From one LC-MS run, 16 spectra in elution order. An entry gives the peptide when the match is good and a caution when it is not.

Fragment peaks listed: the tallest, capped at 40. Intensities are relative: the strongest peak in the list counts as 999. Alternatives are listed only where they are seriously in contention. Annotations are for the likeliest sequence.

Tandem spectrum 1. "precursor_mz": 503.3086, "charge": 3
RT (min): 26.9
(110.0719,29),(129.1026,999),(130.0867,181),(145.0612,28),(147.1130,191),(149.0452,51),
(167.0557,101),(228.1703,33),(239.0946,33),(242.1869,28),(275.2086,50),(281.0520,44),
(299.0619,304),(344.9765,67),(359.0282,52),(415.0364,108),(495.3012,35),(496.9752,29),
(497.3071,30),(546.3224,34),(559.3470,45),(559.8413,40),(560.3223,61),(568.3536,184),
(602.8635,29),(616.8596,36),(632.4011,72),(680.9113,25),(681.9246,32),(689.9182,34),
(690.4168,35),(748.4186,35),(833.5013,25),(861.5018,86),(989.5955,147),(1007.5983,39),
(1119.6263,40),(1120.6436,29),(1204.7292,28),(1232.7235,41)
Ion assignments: 147.1130 [y1 +K]; 275.2086 [y2 +K]; 568.3536 [y9++]; 632.4011 [y10++ +K]; 681.9246 [y11++ +V]; 145.0612 [b2 +SG]; 1119.6263 [b10]; 560.3223 [b10++]; 1232.7235 [b11 +L]; 616.8596 [b11++]; 680.9113 [b12++ +K]; 129.1026 [y1-H2O]; 130.0867 [y1-NH3]; 559.3470 [y9-H2O++]; 559.8413 [y9-NH3++]; 1204.7292 [a11]; 496.9752 [precursor-H2O+++]; 497.3071 [precursor-NH3+++]; 748.4186 [int(PFRSFL)]
Interpretation: SGVKPFRSFLLKK with an M+1 precursor (confidence 99%)

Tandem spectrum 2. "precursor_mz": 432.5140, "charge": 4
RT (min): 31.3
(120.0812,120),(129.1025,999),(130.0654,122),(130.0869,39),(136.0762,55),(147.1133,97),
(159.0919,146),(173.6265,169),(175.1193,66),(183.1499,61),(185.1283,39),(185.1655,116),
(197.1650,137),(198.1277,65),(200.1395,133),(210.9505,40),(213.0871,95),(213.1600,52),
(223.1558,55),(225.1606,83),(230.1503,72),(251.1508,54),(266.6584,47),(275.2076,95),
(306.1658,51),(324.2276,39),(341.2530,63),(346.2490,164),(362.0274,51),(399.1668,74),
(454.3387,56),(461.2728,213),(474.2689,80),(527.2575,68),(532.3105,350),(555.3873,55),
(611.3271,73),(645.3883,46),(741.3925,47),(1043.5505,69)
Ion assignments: 147.1133 [y1 +K]; 275.2076 [y2 +K]; 346.2490 [y3 +A]; 173.6265 [y3++]; 461.2728 [y4 +D]; 532.3105 [y5 +A]; 266.6584 [y5++]; 645.3883 [y6 +L]; 1043.5505 [y9 +PDW]; 341.2530 [b3 +KIV]; 454.3387 [b4 +L]; 555.3873 [b5 +T]; 129.1025 [y1-H2O]; 130.0869 [y1-NH3]; 225.1606 [b2-NH3]; 324.2276 [b3-NH3]; 399.1668 [int(PDW)]; 159.0919 [imm(W)]
Interpretation: KIVLTKPDWLADAKK with an M+1 precursor (confidence 99%)

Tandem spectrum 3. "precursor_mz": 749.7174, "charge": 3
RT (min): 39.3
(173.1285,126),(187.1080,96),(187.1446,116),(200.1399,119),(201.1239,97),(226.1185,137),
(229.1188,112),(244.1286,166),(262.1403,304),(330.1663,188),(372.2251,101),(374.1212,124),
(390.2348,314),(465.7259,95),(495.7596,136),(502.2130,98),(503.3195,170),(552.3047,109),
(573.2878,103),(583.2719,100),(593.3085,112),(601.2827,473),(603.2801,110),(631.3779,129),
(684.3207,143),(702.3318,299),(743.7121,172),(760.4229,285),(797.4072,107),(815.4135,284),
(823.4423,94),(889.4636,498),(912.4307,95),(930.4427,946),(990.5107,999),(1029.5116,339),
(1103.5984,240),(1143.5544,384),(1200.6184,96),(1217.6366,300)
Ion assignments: 262.1403 [y2 +DK]; 390.2348 [y3 +K]; 503.3195 [y4 +I]; 631.3779 [y5 +Q]; 760.4229 [y6 +E]; 889.4636 [y7 +E]; 990.5107 [y8 +T]; 495.7596 [y8++]; 1103.5984 [y9 +L]; 552.3047 [y9++]; 1217.6366 [y10 +N]; 823.4423 [y14++]; 244.1286 [b2 +KD]; 502.2130 [b4 +EE]; 601.2827 [b5 +V]; 702.3318 [b6 +T]; 815.4135 [b7 +L]; 930.4427 [b8 +D]; 465.7259 [b8++]; 1029.5116 [b9 +V]; 1143.5544 [b10 +N]; 372.2251 [y3-H2O]; 187.1080 [y3-NH3++]; 1200.6184 [y10-NH3]; 226.1185 [b2-H2O]; 583.2719 [b5-H2O]; 684.3207 [b6-H2O]; 797.4072 [b7-H2O]; 912.4307 [b8-H2O]; 573.2878 [a5]; 743.7121 [precursor-NH3+++]; 173.1285 [int(VT-CO)]; 201.1239 [int(VT)]; 229.1188 [int(EV)]; 330.1663 [int(EVT)]; 374.1212 [int(DEE)]
Interpretation: KDEEVTLDVNLTEEQIKDK with an M+1 precursor (confidence 99%)

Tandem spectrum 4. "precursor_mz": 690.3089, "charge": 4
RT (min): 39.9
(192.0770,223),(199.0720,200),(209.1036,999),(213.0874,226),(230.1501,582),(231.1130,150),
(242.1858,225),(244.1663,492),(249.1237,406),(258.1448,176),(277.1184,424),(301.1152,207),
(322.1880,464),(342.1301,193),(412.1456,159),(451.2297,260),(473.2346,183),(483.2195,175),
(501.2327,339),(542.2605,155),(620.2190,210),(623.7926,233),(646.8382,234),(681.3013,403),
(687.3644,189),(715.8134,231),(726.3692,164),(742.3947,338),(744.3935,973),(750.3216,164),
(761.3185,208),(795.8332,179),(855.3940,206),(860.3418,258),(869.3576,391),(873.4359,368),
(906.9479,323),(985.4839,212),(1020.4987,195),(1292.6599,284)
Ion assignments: 244.1663 [y2 +KP]; 687.3644 [y7]; 744.3935 [y8 +G]; 873.4359 [y9 +E]; 1020.4987 [y10 +F]; 209.1036 [b2 +AH]; 322.1880 [b3 +L]; 451.2297 [b4 +E]; 742.3947 [b6 +KY]; 542.2605 [b9++ +PDE]; 623.7926 [b10++ +Y]; 681.3013 [b11++ +D]; 761.3185 [b12++ +C(+57.02)]; 869.3576 [b14++ +SE]; 726.3692 [y8-H2O]; 795.8332 [b13-H2O++]; 860.3418 [b14-H2O++]; 213.0874 [int(PD)]; 230.1501 [int(EK-CO)]; 242.1858 [int(LK)]; 249.1237 [int(EF-CO)]; 258.1448 [int(EK)]; 277.1184 [int(EF)]; 301.1152 [int(GGAD)]; 342.1301 [int(PDE)]; 620.2190 [int(PDEYD)]
Interpretation: AHLEKYPDEYDC(+57.02)SEFEGGADSLKP with an M+1 precursor (confidence 99%)

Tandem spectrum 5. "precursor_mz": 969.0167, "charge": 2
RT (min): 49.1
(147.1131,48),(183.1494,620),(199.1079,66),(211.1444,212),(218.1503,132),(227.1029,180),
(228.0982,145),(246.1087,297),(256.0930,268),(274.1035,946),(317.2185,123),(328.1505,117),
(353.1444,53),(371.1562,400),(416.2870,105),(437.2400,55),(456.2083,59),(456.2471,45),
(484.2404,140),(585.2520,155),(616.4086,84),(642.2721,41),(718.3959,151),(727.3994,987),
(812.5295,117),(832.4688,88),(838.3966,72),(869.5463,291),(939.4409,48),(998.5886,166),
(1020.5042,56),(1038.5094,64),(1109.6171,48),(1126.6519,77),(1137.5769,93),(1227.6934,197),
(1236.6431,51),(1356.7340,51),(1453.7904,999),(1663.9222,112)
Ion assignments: 147.1131 [y1 +K]; 218.1503 [y2 +A]; 317.2185 [y3 +V]; 416.2870 [y4 +V]; 616.4086 [y6 +TV]; 812.5295 [y8 +PV]; 869.5463 [y9 +G]; 998.5886 [y10 +E]; 1126.6519 [y11 +Q]; 1227.6934 [y12 +T]; 1356.7340 [y13 +E]; 1453.7904 [y14 +P]; 727.3994 [y14++]; 1663.9222 [y16 +PI]; 832.4688 [y16++]; 274.1035 [b2 +(+57.02)-SE]; 371.1562 [b3 +P]; 484.2404 [b4 +I]; 939.4409 [b8]; 1109.6171 [y11-NH3]; 718.3959 [y14-H2O++]; 256.0930 [b2-H2O]; 353.1444 [b3-H2O]; 246.1087 [a2]; 456.2471 [a4]; 183.1494 [int(PI-CO)]; 199.1079 [int(EP-CO)]; 211.1444 [int(PI)]; 227.1029 [int(EP)]; 328.1505 [int(PET)]; 437.2400 [int(EPIP)]; 456.2083 [int(PETQ)]; 585.2520 [int(PETQE)]; 642.2721 [int(PETQEG)]
Interpretation: (+57.02)-SEPIPETQEGPVTVVVAK (confidence 70%)

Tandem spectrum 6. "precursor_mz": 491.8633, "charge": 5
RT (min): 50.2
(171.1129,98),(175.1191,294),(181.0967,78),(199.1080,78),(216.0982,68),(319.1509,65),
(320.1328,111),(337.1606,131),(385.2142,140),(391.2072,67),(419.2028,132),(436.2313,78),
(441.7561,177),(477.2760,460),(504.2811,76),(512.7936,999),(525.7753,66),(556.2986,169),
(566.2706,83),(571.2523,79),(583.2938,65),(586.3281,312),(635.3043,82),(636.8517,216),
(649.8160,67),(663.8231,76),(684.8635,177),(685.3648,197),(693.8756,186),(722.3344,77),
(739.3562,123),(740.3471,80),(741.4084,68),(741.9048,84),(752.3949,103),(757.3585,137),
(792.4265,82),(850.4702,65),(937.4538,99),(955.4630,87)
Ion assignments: 175.1191 [y1 +R]; 556.2986 [y4 +PFH]; 385.2142 [y6++ +GR]; 441.7561 [y7++ +L]; 477.2760 [y8++ +A]; 512.7936 [y9++ +A]; 586.3281 [y10++ +F]; 636.8517 [y11++ +T]; 693.8756 [y12++ +N]; 752.3949 [y20+++]; 337.1606 [b3 +QAH]; 436.2313 [b4 +V]; 583.2938 [b5 +F]; 757.3585 [b7 +SS]; 955.4630 [b9 +PT]; 504.2811 [y9-NH3++]; 684.8635 [y12-H2O++]; 685.3648 [y12-NH3++]; 741.4084 [y13-H2O++]; 741.9048 [y13-NH3++]; 792.4265 [y14-NH3++]; 319.1509 [b3-H2O]; 320.1328 [b3-NH3]; 419.2028 [b4-NH3]; 566.2706 [b5-NH3]; 739.3562 [b7-H2O]; 937.4538 [b9-H2O]; 525.7753 [b10-H2O++]; 171.1129 [int(LG)]; 181.0967 [int(PT-H2O)]; 199.1080 [int(PT)]; 216.0982 [int(NT)]
Interpretation: QAHVFSSPTLNTFAALGRPFHR with an M+1 precursor (confidence 99%)

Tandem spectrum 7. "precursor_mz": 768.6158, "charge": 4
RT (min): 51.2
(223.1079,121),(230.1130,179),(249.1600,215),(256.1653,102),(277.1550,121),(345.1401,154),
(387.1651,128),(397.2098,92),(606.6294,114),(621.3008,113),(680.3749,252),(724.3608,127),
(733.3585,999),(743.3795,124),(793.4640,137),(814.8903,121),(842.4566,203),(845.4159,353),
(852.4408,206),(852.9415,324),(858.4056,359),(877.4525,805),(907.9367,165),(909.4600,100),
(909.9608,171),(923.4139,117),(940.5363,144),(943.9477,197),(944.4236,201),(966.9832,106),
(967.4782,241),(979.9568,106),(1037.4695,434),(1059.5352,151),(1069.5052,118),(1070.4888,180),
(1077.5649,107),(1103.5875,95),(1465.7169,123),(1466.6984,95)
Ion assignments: 845.4159 [y7]; 1069.5052 [y9 +SH]; 1465.7169 [y13]; 733.3585 [y13++]; 814.8903 [y14++ +Y]; 858.4056 [y15++ +S]; 907.9367 [y16++ +V]; 277.1550 [b2 +YL]; 1070.4888 [b9]; 249.1600 [a2]; 397.2098 [int(PGLE)]; 621.3008 [int(PGLESH)]
Interpretation: YLENSSYVNWVSYPGLESHPYHETAK with an M+1 precursor (confidence 85%)

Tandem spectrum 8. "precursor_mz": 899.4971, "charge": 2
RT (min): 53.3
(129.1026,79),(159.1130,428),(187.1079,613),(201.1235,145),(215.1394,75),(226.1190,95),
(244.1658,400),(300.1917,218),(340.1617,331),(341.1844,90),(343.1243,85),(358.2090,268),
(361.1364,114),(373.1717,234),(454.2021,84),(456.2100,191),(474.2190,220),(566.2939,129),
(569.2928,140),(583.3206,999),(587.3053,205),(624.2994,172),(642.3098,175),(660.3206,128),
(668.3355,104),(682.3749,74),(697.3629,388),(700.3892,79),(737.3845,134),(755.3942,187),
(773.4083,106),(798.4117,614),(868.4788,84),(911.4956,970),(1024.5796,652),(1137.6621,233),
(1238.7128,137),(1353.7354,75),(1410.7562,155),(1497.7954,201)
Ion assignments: 244.1658 [y2 +PK]; 358.2090 [y3 +N]; 583.3206 [y5 +PQ]; 697.3629 [y6 +N]; 798.4117 [y7 +T]; 911.4956 [y8 +L]; 1024.5796 [y9 +I]; 1137.6621 [y10 +L]; 1238.7128 [y11 +T]; 1353.7354 [y12 +D]; 1410.7562 [y13 +G]; 1497.7954 [y14 +S]; 187.1079 [b2 +SV]; 300.1917 [b3 +L]; 660.3206 [b7]; 773.4083 [b8 +L]; 129.1026 [y1-H2O]; 341.1844 [y3-NH3]; 566.2939 [y5-NH3]; 642.3098 [b7-H2O]; 755.3942 [b8-H2O]; 868.4788 [b9-H2O]; 159.1130 [a2]; 201.1235 [int(LS)]; 215.1394 [int(TL)]; 226.1190 [int(PQ)]; 340.1617 [int(NPQ)]; 361.1364 [int(SGDT)]; 373.1717 [int(LSGD)]; 454.2021 [int(NPQN)]
Interpretation: SVLSGDTLILTNPQNPK with an M+1 precursor (confidence 99%)

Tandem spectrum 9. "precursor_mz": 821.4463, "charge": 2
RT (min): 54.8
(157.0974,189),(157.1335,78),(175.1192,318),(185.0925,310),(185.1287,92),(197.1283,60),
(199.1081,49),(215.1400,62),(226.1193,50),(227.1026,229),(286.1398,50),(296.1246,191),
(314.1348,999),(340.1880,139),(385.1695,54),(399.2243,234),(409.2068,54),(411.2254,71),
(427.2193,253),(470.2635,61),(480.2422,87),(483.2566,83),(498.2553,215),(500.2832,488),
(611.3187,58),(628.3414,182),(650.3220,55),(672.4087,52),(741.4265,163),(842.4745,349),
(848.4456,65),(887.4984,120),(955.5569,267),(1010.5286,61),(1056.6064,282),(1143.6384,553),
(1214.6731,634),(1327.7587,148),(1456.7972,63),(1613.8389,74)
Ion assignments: 175.1192 [y1 +R]; 500.2832 [y4 +PID]; 628.3414 [y5 +Q]; 741.4265 [y6 +L]; 842.4745 [y7 +T]; 955.5569 [y8 +L]; 1056.6064 [y9 +T]; 1143.6384 [y10 +S]; 1214.6731 [y11 +A]; 1327.7587 [y12 +I]; 1456.7972 [y13 +E]; 185.0925 [b2 +SP]; 314.1348 [b3 +E]; 427.2193 [b4 +I]; 498.2553 [b5 +A]; 483.2566 [y4-NH3]; 611.3187 [y5-NH3]; 296.1246 [b3-H2O]; 409.2068 [b4-H2O]; 480.2422 [b5-H2O]; 157.0974 [a2]; 286.1398 [a3]; 399.2243 [a4]; 470.2635 [a5]; 157.1335 [int(IA-CO)]; 185.1287 [int(IA)]; 197.1283 [int(TL-H2O)]; 199.1081 [int(PE-CO)]; 215.1400 [int(TL)]; 226.1193 [int(QP)]; 227.1026 [int(PE)]; 340.1880 [int(PEI)]; 411.2254 [int(PEIA)]
Interpretation: SPEIASTLTLQPIDR with an M+1 precursor (confidence 99%)

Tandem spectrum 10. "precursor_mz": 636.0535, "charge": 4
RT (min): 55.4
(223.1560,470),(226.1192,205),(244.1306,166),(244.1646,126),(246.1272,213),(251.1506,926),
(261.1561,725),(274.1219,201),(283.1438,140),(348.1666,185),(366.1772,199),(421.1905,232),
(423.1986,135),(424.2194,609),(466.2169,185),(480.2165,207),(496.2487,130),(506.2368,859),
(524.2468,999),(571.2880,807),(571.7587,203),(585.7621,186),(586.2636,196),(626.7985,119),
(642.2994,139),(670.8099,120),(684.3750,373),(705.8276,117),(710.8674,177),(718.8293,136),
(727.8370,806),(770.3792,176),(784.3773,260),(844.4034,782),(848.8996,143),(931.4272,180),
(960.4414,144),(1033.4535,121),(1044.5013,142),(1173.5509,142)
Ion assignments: 261.1561 [y2 +NK]; 424.2194 [y3 +Y]; 571.2880 [y4 +F]; 684.3750 [y5 +L]; 844.4034 [y6 +C(+57.02)]; 251.1506 [b2 +HL]; 366.1772 [b3 +D]; 423.1986 [b4 +G]; 524.2468 [b5 +T]; 1033.4535 [b10]; 585.7621 [b11++ +H]; 642.2994 [b12++ +L]; 670.8099 [b13++ +G]; 727.8370 [b14++ +N]; 784.3773 [b15++ +L]; 848.8996 [b16++ +E]; 244.1306 [y2-NH3]; 348.1666 [b3-H2O]; 506.2368 [b5-H2O]; 718.8293 [b14-H2O++]; 223.1560 [a2]; 496.2487 [a5]; 246.1272 [int(C(+57.02)L-CO)]; 274.1219 [int(C(+57.02)L)]; 421.1905 [int(C(+57.02)LF)]; 586.2636 [b11++ 13C]
Interpretation: HLDGTPPAEDHLGNLEC(+57.02)LFYNK with an M+1 precursor (confidence 99%)

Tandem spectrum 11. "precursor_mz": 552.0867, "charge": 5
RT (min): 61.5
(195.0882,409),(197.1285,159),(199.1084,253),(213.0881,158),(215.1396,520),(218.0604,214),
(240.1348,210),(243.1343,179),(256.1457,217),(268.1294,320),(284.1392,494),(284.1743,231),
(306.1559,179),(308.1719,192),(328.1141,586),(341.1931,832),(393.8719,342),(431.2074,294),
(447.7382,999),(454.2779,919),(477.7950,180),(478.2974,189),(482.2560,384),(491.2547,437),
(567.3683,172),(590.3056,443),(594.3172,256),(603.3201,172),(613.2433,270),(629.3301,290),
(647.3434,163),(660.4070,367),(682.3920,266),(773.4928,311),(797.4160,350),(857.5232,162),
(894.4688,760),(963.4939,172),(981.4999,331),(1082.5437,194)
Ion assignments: 284.1743 [y2 +HK]; 341.1931 [y3 +G]; 454.2779 [y4 +L]; 567.3683 [y5 +I]; 682.3920 [y6 +D]; 797.4160 [y7 +D]; 894.4688 [y8 +P]; 447.7382 [y8++]; 981.4999 [y9 +S]; 491.2547 [y9++]; 1082.5437 [y10 +T]; 590.3056 [y11++ +P]; 393.8719 [y11+++]; 243.1343 [b2 +EL]; 647.3434 [b5 +KEF]; 603.3201 [b9++]; 963.4939 [y9-H2O]; 482.2560 [b4-H2O]; 629.3301 [b5-H2O]; 594.3172 [b9-H2O++]; 215.1396 [a2]; 195.0882 [int(GH)]; 199.1084 [int(PT)]; 213.0881 [int(PD)]; 256.1457 [int(PW-CO)]; 284.1392 [int(PW)]; 308.1719 [int(LGH)]; 328.1141 [int(PDD)]; 431.2074 [int(PWF)]; 613.2433 [int(PTSPDD)]
Interpretation: ELKEFKPWFIEEPTSPDDILGHK with an M+1 precursor (confidence 99%)

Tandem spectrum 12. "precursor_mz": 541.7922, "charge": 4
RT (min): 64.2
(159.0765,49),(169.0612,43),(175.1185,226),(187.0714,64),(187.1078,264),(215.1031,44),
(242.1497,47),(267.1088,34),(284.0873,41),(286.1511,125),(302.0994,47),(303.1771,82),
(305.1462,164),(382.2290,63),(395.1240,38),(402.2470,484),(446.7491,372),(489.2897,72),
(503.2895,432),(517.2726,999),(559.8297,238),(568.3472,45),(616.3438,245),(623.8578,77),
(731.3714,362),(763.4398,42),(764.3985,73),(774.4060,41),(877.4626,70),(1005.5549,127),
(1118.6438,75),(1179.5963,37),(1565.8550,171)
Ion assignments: 175.1185 [y1 +R]; 303.1771 [y2 +Q]; 402.2470 [y3 +V]; 517.2726 [y4 +D]; 616.3438 [y5 +V]; 731.3714 [y6 +D]; 763.4398 [b7]; 382.2290 [b7++]; 446.7491 [b8++ +E]; 1005.5549 [b9 +L]; 503.2895 [b9++]; 1118.6438 [b10 +L]; 559.8297 [b10++]; 623.8578 [b11++ +Q]; 774.4060 [b14++ +GED]; 286.1511 [y2-NH3]; 159.0765 [int(GE-CO)]; 169.0612 [int(GE-H2O)]; 187.0714 [int(GE)]; 187.1078 [int(DV-CO)]; 215.1031 [int(DV)]; 242.1497 [int(LQ)]; 267.1088 [int(HE)]; 284.0873 [int(GED-H2O)]; 302.0994 [int(GED)]
Interpretation: KIGDIVHELLQGEDVDVQR with an M+1 precursor (confidence 99%)

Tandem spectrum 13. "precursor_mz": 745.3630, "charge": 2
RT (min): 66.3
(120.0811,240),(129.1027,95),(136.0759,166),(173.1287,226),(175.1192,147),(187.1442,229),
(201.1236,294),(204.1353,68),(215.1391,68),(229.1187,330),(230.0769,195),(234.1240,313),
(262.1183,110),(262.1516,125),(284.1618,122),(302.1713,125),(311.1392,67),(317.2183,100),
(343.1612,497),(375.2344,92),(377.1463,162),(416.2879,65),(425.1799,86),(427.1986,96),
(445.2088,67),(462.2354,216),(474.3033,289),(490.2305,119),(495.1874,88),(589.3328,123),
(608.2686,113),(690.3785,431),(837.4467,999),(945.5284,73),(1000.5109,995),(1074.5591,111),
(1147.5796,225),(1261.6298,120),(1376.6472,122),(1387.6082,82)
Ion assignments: 175.1192 [y1 +R]; 262.1516 [y2 +S]; 375.2344 [y3 +I]; 474.3033 [y4 +V]; 589.3328 [y5 +D]; 690.3785 [y6 +T]; 837.4467 [y7 +F]; 1000.5109 [y8 +Y]; 1147.5796 [y9 +F]; 1261.6298 [y10 +N]; 1376.6472 [y11 +D]; 229.1187 [b2 +ID]; 343.1612 [b3 +N]; 490.2305 [b4 +F]; 201.1236 [a2]; 462.2354 [a4]; 230.0769 [int(DN)]; 234.1240 [int(NF-CO)]; 262.1183 [int(NF)]; 311.1392 [int(FY)]; 377.1463 [int(DNF)]; 425.1799 [int(NFY)]; 120.0811 [imm(F)]; 136.0759 [imm(Y)]
Interpretation: IDNFYFTDVISR (confidence 90%)

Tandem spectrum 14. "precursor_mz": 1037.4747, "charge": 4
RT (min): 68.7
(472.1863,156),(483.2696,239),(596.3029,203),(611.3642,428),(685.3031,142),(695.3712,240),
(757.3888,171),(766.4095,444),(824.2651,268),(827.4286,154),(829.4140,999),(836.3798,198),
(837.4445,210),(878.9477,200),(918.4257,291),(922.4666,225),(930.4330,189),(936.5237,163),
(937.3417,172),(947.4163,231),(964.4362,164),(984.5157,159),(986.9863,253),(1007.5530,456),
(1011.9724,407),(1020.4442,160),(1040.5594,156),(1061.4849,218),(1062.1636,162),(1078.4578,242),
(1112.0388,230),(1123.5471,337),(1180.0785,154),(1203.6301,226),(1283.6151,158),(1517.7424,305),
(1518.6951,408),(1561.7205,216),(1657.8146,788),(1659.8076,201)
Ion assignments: 483.2696 [y4]; 611.3642 [y5 +K]; 827.4286 [y7 +TD]; 1040.5594 [y9 +NV]; 1203.6301 [y10 +Y]; 1657.8146 [y14]; 829.4140 [y14++]; 878.9477 [y15++ +V]; 922.4666 [y16++ +S]; 986.9863 [y17++ +E]; 1123.5471 [y19++ +C(+57.02)L]; 1180.0785 [y20++ +I]; 836.3798 [b8]; 964.4362 [b10 +GA]; 1061.4849 [b11 +P]; 947.4163 [b10-NH3]
Interpretation: TDFSTGNIGAPC(+57.02)YC(+57.02)NEIC(+57.02)LESVPDLEYNVTDKPNPR with an M+1 precursor (confidence 85%) or TDFSTGNIGAPC(+57.02)YC(+57.02)N(+0.98)EIC(+57.02)LESVPDLEYNVTDKPNPR (confidence 5%)
Deamidation and a 13C precursor both add about 1 Da.

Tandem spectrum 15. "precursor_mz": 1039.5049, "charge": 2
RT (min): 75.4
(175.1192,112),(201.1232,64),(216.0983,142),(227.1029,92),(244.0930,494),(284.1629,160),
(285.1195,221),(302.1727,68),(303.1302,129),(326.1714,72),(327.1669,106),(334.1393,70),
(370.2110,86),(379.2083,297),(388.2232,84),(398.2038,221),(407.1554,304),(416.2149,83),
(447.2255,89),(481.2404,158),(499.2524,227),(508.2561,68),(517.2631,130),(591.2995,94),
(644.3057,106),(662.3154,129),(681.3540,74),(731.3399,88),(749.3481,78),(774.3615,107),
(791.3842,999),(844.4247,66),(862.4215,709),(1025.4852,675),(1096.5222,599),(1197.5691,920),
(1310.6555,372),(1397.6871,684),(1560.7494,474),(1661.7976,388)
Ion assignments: 175.1192 [y1 +R]; 379.2083 [y3 +GF]; 508.2561 [y4 +E]; 791.3842 [y6 +PW]; 862.4215 [y7 +A]; 1025.4852 [y8 +Y]; 1096.5222 [y9 +A]; 1197.5691 [y10 +T]; 1310.6555 [y11 +L]; 1397.6871 [y12 +S]; 1560.7494 [y13 +Y]; 1661.7976 [y14 +T]; 216.0983 [b3 +SGA]; 303.1302 [b4 +S]; 416.2149 [b5 +L]; 517.2631 [b6 +T]; 774.3615 [y6-NH3]; 285.1195 [b4-H2O]; 398.2038 [b5-H2O]; 499.2524 [b6-H2O]; 662.3154 [b7-H2O]; 749.3481 [b8-H2O]; 201.1232 [int(SL)]; 284.1629 [int(SLT-H2O)]; 302.1727 [int(SLT)]; 334.1393 [int(EGF)]
Interpretation: SGASLTYSLTAYAPWEGFR with an M+1 precursor (confidence 99%)

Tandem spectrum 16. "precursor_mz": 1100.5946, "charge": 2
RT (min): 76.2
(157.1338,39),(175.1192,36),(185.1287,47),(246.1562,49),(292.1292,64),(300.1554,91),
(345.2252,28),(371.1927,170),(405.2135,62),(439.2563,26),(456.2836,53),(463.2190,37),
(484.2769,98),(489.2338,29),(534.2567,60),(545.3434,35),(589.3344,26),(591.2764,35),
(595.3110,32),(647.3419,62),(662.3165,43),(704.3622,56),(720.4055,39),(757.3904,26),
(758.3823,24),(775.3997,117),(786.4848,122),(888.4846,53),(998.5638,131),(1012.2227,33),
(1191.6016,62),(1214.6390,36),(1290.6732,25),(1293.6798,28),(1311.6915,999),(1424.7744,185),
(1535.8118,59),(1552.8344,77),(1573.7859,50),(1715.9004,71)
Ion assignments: 175.1192 [y1 +R]; 246.1562 [y2 +A]; 345.2252 [y3 +V]; 545.3434 [y5 +SL]; 786.4848 [y7 +QL]; 998.5638 [y9 +PD]; 1214.6390 [y11 +DT]; 1311.6915 [y12 +P]; 1424.7744 [y13 +L]; 1552.8344 [y14 +Q]; 1715.9004 [y15 +Y]; 185.1287 [b2 +AI]; 371.1927 [b4 +AD]; 484.2769 [b5 +L]; 647.3419 [b6 +Y]; 775.3997 [b7 +Q]; 888.4846 [b8 +L]; 1293.6798 [y12-H2O]; 1535.8118 [y14-NH3]; 757.3904 [b7-H2O]; 157.1338 [a2]; 456.2836 [a5]; 292.1292 [int(YQ)]; 300.1554 [int(IAD)]; 405.2135 [int(LYQ)]; 463.2190 [int(ADLY)]
Interpretation: AIADLYQLPDTPDQLSLVAR with an M+1 precursor (confidence 98%)

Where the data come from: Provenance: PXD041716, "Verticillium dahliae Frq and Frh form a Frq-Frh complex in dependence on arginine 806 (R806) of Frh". Organism: Verticillium dahliae JR2. Sample details: strain: JR2; material: mycelium; medium: simulated xylem medium (liquid); time: 2 days. Proteolysis was carried out with trypsin. Instrument and fragmentation method: Q Exactive HF, HCD.